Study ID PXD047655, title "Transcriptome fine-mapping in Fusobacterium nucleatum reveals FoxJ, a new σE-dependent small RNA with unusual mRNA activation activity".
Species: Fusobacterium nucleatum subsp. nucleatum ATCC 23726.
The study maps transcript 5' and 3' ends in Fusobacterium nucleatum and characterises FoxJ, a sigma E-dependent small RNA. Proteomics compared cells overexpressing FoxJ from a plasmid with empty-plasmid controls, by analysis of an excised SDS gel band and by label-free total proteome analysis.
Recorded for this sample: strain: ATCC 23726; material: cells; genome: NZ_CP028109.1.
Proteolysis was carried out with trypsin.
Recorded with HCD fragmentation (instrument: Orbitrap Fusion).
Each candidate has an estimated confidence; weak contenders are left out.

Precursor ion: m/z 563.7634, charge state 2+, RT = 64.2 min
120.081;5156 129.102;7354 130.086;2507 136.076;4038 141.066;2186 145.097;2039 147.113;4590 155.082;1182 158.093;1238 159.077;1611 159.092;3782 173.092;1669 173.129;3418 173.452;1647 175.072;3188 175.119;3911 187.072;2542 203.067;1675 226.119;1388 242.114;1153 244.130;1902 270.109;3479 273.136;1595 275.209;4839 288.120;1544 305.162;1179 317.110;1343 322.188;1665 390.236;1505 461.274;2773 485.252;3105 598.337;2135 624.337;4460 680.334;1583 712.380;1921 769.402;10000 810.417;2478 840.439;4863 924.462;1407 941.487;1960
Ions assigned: 147.113 y1, 275.209 y2, 390.236 y3, 461.274 y4, 624.337 y5, 810.417 y6, 924.462 y7, 203.067 b2, 317.110 b3, 129.102 y1-H2O, 130.086 y1-NH3, 175.072 a2, 136.076 immonium Y, 159.092 immonium W
Interpretation: DSNWYADKK
Confidence: very high
Calculated monoisotopic mass: 1125.5091 Da
Precursor mass error: +2.8 ppm
Explained intensity: 41%
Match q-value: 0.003
From protein: Small ribosomal subunit protein uS3 (rpsC, Q8RIG1)
Species: Fusobacterium nucleatum
Measured neutral mass: 1125.512 Da
Peptide ends: one end was not made by the enzyme
Order not fixed by the main ion series: D1-S2